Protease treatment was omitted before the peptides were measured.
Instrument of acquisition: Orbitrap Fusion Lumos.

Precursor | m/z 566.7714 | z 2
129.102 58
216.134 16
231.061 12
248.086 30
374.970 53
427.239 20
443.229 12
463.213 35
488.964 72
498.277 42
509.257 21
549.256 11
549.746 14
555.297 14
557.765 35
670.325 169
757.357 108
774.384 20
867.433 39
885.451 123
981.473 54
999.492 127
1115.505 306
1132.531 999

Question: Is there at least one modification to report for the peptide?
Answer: The answer is no.

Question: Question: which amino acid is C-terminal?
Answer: D, that is, aspartate.

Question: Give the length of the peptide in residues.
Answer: 11 residues in total.

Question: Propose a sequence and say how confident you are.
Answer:
- RGNVAGDSKND (high, 99%)

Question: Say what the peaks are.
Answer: 248.086 [y(2)]; 463.213 [y(4)]; 427.239 [b(4)]; 498.277 [b(5)]; 555.297 [b(6)]; 670.325 [b(7)]; 757.357 [b(8)]; 885.451 [b(9)]; 443.229 [b(9) 2+]; 999.492 [b(10)]; 231.061 [y(2)-NH3]; 867.433 [b(9)-H2O]; 981.473 [b(10)-H2O]; 557.765 [parent-H2O 2+]; 1132.531 [parent]